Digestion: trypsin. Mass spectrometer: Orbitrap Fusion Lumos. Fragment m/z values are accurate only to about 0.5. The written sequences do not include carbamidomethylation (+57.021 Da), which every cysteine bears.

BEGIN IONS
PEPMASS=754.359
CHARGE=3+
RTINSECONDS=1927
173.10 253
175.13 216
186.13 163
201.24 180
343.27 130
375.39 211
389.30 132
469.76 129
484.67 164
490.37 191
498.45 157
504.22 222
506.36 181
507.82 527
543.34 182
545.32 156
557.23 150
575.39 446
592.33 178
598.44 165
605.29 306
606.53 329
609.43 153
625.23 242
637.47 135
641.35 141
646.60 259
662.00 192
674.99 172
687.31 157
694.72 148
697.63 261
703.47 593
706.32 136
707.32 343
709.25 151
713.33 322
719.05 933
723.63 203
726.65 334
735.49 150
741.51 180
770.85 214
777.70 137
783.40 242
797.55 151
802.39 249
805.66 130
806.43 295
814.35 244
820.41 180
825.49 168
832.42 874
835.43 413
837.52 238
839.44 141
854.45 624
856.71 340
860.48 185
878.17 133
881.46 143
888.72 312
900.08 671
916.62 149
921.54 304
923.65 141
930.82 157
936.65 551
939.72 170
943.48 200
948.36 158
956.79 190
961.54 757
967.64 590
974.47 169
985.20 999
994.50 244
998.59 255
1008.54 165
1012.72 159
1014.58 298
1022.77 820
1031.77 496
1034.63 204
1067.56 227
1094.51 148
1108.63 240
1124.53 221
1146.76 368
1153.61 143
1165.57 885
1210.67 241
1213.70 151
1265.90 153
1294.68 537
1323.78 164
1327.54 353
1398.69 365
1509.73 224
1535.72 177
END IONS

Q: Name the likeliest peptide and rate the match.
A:
* IVEQQQGAIEGFEEQAEAER [99%]

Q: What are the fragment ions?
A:
175.13  y1
375.39  y3
504.22  y4
575.39  y5
703.47  y6
961.54  y8
1108.63  y9
1165.57  y10
1294.68  y11
1535.72  y14
598.44  b5
854.45  b8
967.64  b9
1153.61  b11
943.48  y8-H2O
837.52  b8-NH3
832.42  y7 or y15^2

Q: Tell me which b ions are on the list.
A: b5, b8, b9 and b11.

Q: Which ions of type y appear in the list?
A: y1, y3, y4, y5, y6, y8, y9, y10, y11 and y14.

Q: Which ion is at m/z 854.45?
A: The peak at m/z 854.45 belongs to b8, i.e. the first 8 residues (IVEQQQGA), charge 1+.